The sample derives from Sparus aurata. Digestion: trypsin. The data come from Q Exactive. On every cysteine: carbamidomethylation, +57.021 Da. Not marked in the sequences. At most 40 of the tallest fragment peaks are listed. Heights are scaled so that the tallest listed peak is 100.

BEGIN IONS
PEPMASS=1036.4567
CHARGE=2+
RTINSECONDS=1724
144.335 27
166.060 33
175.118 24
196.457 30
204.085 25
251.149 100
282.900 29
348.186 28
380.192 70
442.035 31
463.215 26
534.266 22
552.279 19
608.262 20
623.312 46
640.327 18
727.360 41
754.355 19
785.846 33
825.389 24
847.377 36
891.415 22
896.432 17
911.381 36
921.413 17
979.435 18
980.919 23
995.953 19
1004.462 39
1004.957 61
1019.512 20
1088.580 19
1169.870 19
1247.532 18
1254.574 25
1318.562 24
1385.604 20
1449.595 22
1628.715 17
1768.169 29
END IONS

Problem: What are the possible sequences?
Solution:
1. LHETAAMAAQHSM[Oxidation]VDDGSGK - highly likely, 90%

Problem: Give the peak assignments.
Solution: 251.149 = b_2 | 380.192 = b_3 | 1004.957 = precursor-64(2+) iso1 | 623.312 = b_6 | 1004.462 = precursor-64(2+) | 911.381 = y_9 | 847.377 = y_9-64 | 348.186 = y_4 | 463.215 = y_5 | 1254.574 = y_13-64 | 825.389 = b_8 | 1318.562 = y_13 | 534.266 = b_5-18 | 1449.595 = y_14 | 1385.604 = y_14-64 | 552.279 = b_5 | 754.355 = b_7 | 1247.532 = y_12 | 896.432 = b_9